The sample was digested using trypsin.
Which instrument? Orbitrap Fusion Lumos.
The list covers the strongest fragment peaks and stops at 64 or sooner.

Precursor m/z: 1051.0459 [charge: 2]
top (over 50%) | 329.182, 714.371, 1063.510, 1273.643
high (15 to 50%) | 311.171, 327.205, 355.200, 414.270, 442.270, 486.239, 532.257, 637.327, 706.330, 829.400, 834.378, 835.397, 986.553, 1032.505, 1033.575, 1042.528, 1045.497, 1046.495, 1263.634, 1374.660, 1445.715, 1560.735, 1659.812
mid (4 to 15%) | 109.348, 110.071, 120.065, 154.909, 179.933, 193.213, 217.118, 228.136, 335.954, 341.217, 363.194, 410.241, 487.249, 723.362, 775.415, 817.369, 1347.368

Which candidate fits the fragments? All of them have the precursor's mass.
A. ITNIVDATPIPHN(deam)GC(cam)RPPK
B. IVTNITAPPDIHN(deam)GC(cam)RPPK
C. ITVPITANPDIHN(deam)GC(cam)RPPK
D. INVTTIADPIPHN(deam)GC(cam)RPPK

A. Number of matched b and y ions: 13 for A, 4 for B, 3 for C and 9 for D.

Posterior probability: 99%
Labelled peaks: y11+ (1273.643); y9+ (1063.510); y6+ (714.371); b3+ (329.182); y7+ (829.400); y14+ (1560.735); y9++ (532.257); p-NH3++ (1042.528); y15+ (1659.812); y11++ (637.327); b3-H2O+ (311.171); a4+ (414.270); b4+ (442.270); y9-NH3+ (1046.495); y13+ (1445.715); y3+ (341.217); y13++ (723.362); NI internal (228.136); Imm-H (110.071)